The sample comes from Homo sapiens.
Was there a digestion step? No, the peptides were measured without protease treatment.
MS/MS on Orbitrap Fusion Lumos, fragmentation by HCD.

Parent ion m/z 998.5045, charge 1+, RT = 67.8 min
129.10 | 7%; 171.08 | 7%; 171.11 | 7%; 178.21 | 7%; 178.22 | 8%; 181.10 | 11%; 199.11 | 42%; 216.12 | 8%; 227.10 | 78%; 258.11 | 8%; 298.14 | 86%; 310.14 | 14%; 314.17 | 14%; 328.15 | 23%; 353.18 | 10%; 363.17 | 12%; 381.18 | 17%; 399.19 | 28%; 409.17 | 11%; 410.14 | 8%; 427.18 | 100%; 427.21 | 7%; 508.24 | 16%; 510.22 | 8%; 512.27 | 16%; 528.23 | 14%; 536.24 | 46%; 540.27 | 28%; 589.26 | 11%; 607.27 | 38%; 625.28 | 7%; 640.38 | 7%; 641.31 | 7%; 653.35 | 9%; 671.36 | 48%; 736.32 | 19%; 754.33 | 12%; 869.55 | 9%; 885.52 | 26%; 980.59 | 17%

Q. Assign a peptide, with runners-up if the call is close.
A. EPTPEAELL (0.99)

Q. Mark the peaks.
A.
a2: 199.11
b2: 227.10
PEA internal: 298.14
AEL internal: 314.17
b3: 328.15
TPEA internal: 399.19
PEAE internal: 427.18
b5-H2O: 536.24
PEAEL internal: 540.27
b6-H2O: 607.27
b6: 625.28
y6-H2O: 653.35
y6: 671.36
b7-H2O: 736.32
b7: 754.33

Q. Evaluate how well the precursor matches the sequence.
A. Calculated m/z: 998.5041; error: +0.4 ppm.

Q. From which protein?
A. Protein HEXIM1 (HEXIM1, O94992), residues 110 to 118.